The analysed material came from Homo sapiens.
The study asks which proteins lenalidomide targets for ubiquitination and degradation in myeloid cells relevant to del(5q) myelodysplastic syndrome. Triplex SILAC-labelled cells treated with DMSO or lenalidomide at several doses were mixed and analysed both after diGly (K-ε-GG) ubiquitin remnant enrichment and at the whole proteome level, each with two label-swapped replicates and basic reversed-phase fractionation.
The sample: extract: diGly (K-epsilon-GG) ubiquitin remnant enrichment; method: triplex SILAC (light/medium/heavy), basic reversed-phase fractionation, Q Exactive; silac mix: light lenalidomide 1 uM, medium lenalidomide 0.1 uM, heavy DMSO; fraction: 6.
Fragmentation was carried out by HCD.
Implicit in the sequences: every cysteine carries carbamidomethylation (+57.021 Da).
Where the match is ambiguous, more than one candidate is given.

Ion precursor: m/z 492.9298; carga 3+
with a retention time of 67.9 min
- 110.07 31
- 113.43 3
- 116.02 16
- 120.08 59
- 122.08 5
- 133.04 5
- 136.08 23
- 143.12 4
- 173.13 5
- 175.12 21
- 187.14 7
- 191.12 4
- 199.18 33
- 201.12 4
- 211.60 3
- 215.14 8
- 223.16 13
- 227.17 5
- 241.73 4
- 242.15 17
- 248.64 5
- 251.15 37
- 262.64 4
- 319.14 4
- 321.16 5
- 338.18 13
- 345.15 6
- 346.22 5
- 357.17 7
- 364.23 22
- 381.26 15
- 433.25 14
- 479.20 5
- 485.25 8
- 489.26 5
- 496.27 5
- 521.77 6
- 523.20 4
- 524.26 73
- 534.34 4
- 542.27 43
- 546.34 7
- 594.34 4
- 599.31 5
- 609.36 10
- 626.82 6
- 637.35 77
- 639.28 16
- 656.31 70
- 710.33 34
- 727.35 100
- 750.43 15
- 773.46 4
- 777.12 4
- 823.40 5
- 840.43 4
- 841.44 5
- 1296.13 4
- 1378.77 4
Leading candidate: HLLCLLANGFYR (99%)
Calculated mass: 1475.7707 Da
Matched intensity: 80%
Source protein: DNA repair protein complementing XP-C cells (XPC, Q01831)
Protein positions: 209-220
Species: Homo sapiens
Order not fixed by the main ion series: H1-L2
Assignments:
| m/z | ion |
|---|---|
| 110.07 | H immonium |
| 120.08 | F immonium |
| 133.04 | C(cam) immonium |
| 136.08 | Y immonium |
| 175.12 | y1 |
| 199.18 | LL-CO internal |
| 223.16 | a2 |
| 227.17 | LL internal |
| 251.15 | b2 |
| 262.64 | b4^2 |
| 319.14 | NGF internal |
| 321.16 | y2-NH3 |
| 338.18 | y2 |
| 346.22 | b3-H2O |
| 364.23 | b3 |
| 485.25 | y3 |
| 496.27 | a4 |
| 524.26 | b4 |
| 542.27 | y4 |
| 609.36 | a5 |
| 637.35 | b5 |
| 639.28 | y5-NH3 |
| 656.31 | y5 |
| 710.33 | y6-NH3 |
| 727.35 | y6 |
| 750.43 | b6 |
| 823.40 | y7-NH3 |
| 840.43 | y7 |
| 841.44 | y7 isotope |